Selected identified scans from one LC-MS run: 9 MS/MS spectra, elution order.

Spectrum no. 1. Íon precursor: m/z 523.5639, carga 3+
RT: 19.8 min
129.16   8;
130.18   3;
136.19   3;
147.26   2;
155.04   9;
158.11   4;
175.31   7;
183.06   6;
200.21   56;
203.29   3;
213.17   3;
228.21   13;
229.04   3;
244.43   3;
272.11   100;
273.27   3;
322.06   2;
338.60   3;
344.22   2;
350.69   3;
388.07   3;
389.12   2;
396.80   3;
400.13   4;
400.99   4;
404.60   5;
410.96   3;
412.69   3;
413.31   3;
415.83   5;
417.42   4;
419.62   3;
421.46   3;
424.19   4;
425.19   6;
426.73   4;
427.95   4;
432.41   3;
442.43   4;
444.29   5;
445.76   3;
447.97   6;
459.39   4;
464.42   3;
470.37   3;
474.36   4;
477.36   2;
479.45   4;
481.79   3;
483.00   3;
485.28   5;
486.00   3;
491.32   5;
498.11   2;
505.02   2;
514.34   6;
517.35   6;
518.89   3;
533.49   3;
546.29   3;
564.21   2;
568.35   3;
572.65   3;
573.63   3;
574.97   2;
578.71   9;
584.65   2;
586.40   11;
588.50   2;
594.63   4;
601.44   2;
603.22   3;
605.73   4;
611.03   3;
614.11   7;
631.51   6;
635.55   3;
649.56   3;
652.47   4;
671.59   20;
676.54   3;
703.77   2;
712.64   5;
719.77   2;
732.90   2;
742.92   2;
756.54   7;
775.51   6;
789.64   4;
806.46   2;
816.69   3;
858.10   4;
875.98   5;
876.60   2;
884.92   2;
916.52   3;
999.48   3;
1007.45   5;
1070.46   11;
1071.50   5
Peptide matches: {"NIADM(ox)HDPSQGDPR": "firm, 98%"}
Peak assignments: y1 (175.31), y2 (272.11), y4 (444.29), y7 (756.54), y10 2+ (578.71), y12 2+ (671.59), b2 (228.21), a2 (200.21)

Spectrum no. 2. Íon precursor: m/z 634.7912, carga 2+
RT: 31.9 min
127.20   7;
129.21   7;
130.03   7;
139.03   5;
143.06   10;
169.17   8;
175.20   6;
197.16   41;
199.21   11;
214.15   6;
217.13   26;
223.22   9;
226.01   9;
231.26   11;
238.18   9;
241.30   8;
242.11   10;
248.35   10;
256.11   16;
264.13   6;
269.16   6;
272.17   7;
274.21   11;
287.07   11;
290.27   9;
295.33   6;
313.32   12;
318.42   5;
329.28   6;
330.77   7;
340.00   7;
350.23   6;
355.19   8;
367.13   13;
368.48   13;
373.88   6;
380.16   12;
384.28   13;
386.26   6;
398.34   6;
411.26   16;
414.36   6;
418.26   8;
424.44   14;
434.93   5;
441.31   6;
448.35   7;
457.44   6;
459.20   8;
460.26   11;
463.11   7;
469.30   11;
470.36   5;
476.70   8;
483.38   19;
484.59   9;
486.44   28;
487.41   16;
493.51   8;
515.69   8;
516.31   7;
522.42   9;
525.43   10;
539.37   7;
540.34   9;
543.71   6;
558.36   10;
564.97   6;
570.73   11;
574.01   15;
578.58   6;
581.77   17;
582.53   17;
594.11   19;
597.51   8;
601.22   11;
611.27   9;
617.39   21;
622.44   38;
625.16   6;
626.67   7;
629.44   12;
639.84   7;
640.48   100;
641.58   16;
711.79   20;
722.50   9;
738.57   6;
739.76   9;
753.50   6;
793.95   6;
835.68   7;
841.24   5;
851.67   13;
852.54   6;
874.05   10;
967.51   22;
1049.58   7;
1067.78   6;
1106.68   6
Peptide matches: {"AGSAAEAAPGPDGPT": "firm, 99%"}
Peak assignments: y3 (274.21), y5 (486.44), y7 (640.48), b2 (129.21), b6 (487.41), b7 (558.36), b8 (629.44), y6-H2O (525.43), y7-H2O (622.44), b6-H2O (469.30), b7-H2O (540.34), y2-H2O or b3-NH3 (199.21), y7 iso1 (641.58)

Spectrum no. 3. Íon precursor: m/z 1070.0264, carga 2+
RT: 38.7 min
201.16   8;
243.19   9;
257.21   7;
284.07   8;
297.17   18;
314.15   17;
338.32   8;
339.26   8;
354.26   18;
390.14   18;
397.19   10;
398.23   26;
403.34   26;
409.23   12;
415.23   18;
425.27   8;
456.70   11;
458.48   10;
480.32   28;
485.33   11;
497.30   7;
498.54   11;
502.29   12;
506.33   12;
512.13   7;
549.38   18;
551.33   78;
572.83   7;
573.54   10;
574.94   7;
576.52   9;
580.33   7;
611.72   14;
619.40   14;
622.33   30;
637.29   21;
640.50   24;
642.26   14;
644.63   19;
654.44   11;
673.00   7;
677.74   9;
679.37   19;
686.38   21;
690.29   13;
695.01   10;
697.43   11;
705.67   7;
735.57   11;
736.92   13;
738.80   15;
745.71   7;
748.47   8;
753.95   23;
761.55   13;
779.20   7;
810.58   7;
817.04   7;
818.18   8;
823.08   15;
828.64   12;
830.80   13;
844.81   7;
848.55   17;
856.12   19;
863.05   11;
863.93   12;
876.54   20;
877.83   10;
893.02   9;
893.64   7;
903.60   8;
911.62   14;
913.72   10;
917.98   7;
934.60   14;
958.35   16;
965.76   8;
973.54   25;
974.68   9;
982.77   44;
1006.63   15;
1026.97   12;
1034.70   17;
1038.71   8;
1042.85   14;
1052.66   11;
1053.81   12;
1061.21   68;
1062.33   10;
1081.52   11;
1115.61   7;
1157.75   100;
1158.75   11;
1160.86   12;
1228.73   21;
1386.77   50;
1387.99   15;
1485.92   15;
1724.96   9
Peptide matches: {"QGQTPAAVSAAPSPQATADAGSR": "firm, 99%"}
Peak assignments: y4 (390.14), y6 (576.52), y8 (748.47), y9 (876.54), y10 (973.54), y12 (1157.75), y13 (1228.73), y15 (1386.77), y16 (1485.92), y17 2+ (779.20), y19 (1724.96), y19 2+ (863.05), y20 2+ (913.72), b3 (314.15), b4 (415.23), b5 (512.13), b7 (654.44), b10 (911.62), b11 (982.77), b3-NH3 (297.17), b4-H2O (397.19), b4-NH3 (398.23), b7-NH3 (637.29), b8-H2O (735.57), b10-H2O (893.64), precursor-H2O 2+ (1061.21), y10 iso1 (974.68), y12 iso1 (1158.75)

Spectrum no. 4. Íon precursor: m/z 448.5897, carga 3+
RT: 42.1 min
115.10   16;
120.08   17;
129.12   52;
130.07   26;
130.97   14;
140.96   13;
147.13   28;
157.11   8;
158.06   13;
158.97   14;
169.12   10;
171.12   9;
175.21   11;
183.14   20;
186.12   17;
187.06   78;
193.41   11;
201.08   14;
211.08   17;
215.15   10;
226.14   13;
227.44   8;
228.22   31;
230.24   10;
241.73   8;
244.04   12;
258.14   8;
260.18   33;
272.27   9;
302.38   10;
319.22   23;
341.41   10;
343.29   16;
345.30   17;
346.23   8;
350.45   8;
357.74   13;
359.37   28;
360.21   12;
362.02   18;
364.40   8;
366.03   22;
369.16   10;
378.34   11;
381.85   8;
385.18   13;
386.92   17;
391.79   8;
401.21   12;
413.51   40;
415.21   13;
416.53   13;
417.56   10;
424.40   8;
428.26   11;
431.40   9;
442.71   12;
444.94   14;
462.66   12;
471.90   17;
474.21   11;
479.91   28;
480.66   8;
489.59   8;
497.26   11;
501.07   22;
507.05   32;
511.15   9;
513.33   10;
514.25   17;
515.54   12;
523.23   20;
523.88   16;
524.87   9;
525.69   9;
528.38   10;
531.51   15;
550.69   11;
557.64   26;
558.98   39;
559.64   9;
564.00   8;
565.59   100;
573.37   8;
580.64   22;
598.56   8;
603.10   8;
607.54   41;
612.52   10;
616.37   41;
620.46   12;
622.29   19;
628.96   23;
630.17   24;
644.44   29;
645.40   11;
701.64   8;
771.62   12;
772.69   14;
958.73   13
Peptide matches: {"LNASADKIDGVLK": "firm, 99%"}
Peak assignments: y1 (147.13), y2 (260.18), y3 (359.37), y6 (644.44), y7 2+ (386.92), y9 2+ (479.91), y11 2+ (558.98), b2 (228.22), y1-H2O (129.12), y5-H2O (513.33), y6 iso1 (645.40)

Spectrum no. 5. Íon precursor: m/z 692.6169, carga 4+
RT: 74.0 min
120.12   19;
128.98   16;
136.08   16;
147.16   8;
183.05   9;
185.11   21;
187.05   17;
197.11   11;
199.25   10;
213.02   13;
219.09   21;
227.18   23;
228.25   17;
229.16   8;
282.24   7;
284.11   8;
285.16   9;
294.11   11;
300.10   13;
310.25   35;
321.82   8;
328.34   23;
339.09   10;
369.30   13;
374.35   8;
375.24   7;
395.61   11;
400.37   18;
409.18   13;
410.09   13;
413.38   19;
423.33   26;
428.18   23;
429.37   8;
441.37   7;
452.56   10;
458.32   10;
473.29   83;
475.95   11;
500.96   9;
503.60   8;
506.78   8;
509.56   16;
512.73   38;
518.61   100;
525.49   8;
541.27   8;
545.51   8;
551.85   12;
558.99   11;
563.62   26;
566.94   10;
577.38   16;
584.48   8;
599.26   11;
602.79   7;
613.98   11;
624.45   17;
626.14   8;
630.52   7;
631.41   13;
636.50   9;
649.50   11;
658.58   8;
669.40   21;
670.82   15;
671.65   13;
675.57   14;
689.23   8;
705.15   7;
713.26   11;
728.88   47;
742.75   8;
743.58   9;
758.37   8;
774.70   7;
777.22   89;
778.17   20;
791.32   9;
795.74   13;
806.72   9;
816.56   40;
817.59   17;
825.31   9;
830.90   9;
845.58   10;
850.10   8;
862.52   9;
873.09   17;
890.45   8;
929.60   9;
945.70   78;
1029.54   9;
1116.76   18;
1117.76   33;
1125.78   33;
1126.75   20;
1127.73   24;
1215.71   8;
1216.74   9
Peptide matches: {"GAVFVRELDEVPDSGAPVIFSAHGVAK": "firm, 99%"}
Peak assignments: y1 (147.16), y4 (374.35), y7 (669.40), y8 (816.56), y9 (929.60), y11 (1125.78), y11 2+ (563.62), y16 2+ (777.22), y16 3+ (518.61), b6 (630.52), b10 (1116.76), b10 2+ (558.99), b11 (1215.71), b14 2+ (758.37), immonium F (120.12), y8 iso1 (817.59), y11 iso1 (1126.75)

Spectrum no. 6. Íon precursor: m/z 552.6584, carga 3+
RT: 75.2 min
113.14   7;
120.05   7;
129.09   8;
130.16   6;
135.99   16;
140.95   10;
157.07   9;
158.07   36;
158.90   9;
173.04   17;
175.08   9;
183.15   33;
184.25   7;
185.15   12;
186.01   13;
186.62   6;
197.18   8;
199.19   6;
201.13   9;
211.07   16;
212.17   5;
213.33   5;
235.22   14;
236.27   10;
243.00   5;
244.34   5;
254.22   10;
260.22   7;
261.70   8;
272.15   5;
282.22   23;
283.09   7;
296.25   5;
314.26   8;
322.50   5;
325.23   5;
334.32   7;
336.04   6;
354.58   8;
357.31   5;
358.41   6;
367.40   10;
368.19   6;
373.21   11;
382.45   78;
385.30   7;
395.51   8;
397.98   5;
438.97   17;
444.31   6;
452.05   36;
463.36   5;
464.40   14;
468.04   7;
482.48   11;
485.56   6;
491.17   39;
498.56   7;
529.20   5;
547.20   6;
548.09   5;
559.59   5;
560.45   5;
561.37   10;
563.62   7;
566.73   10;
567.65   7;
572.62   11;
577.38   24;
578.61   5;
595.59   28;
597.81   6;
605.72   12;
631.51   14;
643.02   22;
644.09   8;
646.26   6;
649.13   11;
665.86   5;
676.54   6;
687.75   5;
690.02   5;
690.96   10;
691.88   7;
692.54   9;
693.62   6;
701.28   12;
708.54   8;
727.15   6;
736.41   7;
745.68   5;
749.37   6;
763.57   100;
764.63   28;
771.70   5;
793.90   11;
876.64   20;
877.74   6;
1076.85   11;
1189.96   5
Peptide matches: {"NAPLALSLLPSGPHLR": "firm, 98%"}
Peak assignments: y1 (175.08), y7 (763.57), y8 (876.64), y8 2+ (438.97), y10 (1076.85), y11 (1189.96), y11 2+ (595.59), y13 2+ (687.75), y14 3+ (491.17), y15 2+ (771.70), b2 (186.01), y5-H2O (561.37), a2 (158.07), y7 iso1 (764.63), y8 iso1 (877.74)

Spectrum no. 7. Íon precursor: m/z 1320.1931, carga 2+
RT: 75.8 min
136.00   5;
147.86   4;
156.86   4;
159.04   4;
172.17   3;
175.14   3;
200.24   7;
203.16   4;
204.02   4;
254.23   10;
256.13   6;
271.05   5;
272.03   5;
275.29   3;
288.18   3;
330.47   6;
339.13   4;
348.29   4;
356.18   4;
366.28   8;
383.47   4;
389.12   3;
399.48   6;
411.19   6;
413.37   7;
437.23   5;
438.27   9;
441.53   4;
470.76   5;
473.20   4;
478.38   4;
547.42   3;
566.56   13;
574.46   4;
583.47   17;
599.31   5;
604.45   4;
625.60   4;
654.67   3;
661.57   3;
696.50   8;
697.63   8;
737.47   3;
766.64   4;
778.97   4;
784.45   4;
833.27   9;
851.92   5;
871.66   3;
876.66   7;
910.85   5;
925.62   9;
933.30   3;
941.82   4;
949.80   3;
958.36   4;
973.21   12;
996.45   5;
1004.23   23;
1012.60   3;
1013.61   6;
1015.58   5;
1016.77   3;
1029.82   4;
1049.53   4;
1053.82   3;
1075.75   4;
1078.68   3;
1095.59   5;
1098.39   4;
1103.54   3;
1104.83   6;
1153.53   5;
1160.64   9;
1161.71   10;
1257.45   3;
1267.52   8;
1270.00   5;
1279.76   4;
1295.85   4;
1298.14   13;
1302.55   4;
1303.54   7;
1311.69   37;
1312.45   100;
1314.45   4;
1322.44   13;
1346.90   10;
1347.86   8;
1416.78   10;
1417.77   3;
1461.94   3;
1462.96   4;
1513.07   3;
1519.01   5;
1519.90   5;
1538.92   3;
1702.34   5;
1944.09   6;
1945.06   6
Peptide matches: {"QAAIAAGIPEKATAWGLNQVC(cam)GSGLR": "firm, 99%"}
Peak assignments: y1 (175.14), y2 (288.18), y8 (876.66), y10 (1103.54), y11 (1160.64), y12 (1346.90), y18 (1944.09), b2 (200.24), b7 (583.47), b8 (696.50), b3-NH3 (254.23), b4-H2O (366.28), b5-NH3 (438.27), b7-NH3 (566.56), b15-H2O (1461.94), b15-NH3 (1462.96), b16-NH3 (1519.90), a2 (172.17), y12 iso1 (1347.86), y18 iso1 (1945.06)

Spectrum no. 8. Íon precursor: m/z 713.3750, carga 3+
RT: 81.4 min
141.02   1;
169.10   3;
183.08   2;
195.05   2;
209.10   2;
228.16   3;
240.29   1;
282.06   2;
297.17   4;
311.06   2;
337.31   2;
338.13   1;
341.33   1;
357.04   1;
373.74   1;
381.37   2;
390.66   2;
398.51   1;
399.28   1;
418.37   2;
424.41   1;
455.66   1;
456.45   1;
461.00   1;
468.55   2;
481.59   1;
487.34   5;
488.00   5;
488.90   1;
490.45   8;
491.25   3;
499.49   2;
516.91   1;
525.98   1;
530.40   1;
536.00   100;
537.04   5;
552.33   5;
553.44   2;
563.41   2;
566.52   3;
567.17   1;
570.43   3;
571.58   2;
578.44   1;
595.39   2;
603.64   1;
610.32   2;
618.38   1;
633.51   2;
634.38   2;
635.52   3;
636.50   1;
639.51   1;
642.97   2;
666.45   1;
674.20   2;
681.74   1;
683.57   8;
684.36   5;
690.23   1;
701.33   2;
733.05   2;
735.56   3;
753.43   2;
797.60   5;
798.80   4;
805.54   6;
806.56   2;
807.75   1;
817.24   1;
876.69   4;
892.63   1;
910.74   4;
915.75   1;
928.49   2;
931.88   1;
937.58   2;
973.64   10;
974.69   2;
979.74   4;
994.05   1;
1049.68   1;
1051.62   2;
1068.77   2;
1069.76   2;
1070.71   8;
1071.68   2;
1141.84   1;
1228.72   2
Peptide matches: {"AHFTLLNISAPPAAVAEMER": "firm, 99%"}
Peak assignments: y5 (635.52), y7 (805.54), y8 (876.69), y9 (973.64), y9 2+ (487.34), y10 (1070.71), y10 2+ (536.00), b5 (570.43), b6 (683.57), b7 (797.60), b8 (910.74), b9 2+ (499.49), b9-H2O (979.74), b9-H2O 2+ (490.45), y5 iso1 (636.50), y7 iso1 (806.56), y9 iso1 (974.69), y10 iso1 (1071.68)

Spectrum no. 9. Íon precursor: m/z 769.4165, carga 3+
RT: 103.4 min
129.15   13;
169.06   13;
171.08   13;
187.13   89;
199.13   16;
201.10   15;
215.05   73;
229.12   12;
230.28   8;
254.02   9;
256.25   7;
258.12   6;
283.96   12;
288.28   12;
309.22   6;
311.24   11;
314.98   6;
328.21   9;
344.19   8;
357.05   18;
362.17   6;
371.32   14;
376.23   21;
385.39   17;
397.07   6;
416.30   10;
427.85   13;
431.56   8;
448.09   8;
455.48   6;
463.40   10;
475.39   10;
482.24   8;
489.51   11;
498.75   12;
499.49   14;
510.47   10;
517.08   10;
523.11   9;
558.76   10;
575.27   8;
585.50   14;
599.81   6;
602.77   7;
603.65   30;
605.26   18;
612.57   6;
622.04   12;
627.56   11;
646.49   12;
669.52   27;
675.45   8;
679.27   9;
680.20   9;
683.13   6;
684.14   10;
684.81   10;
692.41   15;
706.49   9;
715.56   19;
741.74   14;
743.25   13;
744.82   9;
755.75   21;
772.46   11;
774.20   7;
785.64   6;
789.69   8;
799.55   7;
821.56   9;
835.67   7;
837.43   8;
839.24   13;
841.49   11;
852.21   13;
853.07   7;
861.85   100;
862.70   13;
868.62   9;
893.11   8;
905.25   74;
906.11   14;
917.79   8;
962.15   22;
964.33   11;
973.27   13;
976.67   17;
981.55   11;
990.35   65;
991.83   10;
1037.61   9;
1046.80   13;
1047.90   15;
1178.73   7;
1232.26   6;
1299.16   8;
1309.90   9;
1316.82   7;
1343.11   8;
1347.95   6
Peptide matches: {"DVIGLSPDSIDFAGMSLIVTKK": "firm, 99%"}
Peak assignments: y3 (376.23), y4 (475.39), y9 (976.67), y10 (1047.90), y12 (1309.90), y14 2+ (755.75), y16 2+ (861.85), y17 2+ (905.25), y17 3+ (603.65), y19 2+ (990.35), y20 2+ (1046.80), b2 (215.05), b3 (328.21), b4 (385.39), b6 (585.50), a2 (187.13)

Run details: Species sampled: Methylorubrum extorquens PA1. The proteins had been digested by trypsin. MS2 spectra: HCD, acquired on Orbitrap Fusion. Fragment m/z values are accurate only to about 0.5.